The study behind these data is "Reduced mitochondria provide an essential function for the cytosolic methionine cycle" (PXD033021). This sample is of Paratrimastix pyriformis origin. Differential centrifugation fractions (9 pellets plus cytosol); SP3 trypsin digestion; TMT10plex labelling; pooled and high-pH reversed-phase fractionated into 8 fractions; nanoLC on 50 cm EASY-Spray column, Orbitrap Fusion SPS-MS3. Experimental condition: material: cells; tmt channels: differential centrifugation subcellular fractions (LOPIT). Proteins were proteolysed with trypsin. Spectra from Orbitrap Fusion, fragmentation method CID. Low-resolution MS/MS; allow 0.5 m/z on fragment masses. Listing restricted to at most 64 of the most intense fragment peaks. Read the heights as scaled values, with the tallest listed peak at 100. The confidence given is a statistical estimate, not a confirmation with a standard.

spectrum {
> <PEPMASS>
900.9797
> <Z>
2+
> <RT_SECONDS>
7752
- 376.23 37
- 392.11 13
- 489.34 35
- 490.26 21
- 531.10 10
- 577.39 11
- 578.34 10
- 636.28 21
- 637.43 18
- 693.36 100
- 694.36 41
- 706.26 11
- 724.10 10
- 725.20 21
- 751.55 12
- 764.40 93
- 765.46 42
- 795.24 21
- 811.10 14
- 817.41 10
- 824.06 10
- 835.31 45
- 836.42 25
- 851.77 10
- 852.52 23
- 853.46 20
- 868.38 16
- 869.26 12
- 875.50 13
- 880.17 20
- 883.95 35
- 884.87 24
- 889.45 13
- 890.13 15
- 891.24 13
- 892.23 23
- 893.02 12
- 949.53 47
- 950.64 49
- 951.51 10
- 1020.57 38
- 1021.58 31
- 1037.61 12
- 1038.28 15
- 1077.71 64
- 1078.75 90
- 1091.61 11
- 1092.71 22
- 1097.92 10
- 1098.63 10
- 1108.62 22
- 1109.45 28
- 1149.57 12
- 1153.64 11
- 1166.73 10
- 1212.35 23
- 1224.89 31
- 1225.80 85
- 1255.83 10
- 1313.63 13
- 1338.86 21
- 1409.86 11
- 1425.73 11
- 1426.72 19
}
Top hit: GQDYLFGANAAGFLK[TMT6plex] (very strong, 99%)
Calculated mass: 1799.9409 Da; Precursor mass error: +2.2 ppm; Matched intensity: 49%; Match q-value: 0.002; Precursor neutral mass: 1799.945 Da; Order not shown by the fragments: G1-L5
Labelled peaks:
376.23 → y1
489.34 → y2
577.39 → b5
636.28 → y3
693.36 → y4
694.36 → y4 isotope
706.26 → b6-H2O
724.10 → b6
764.40 → y5
765.46 → y5 isotope
817.41 → y6-H2O
835.31 → y6
836.42 → y6 isotope
852.52 → b8
892.23 → prec-H2O++
949.53 → y7
1020.57 → y8
1021.58 → y8 isotope
1037.61 → b10
1077.71 → y9
1108.62 → b11
1224.89 → y10
1425.73 → b14